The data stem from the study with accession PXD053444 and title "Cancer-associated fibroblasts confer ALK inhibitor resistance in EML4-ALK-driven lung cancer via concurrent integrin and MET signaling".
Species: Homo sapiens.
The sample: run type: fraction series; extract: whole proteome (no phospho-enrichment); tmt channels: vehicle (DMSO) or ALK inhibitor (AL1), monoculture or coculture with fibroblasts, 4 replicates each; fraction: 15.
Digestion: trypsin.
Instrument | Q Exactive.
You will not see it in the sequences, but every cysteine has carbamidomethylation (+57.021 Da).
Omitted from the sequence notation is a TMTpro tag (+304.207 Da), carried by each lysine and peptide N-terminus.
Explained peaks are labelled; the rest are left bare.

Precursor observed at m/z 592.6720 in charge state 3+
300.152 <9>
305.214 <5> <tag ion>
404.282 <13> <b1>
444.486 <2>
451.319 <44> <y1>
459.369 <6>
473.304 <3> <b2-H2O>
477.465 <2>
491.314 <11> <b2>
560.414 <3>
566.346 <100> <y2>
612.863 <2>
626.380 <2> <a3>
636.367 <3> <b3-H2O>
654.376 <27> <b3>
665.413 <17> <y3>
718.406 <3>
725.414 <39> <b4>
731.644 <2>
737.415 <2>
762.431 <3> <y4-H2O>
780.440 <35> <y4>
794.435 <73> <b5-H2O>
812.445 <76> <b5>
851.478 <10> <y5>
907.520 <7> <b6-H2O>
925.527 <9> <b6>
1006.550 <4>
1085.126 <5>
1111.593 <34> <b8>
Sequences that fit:
1. VSYASLADVDK | secure, 99%
Calculated mass: 1774.9962 Da
Error: -1.1 ppm
Share of listed intensity explained: 93%
Backbone bonds with an ion: 10 of 10
From protein: Mitochondrial 10-formyltetrahydrofolate dehydrogenase (ALDH1L2, Q3SY69)
Protein positions: 474-484
Species: Homo sapiens
Measured neutral mass: 1774.994 Da
Order taken from the database: none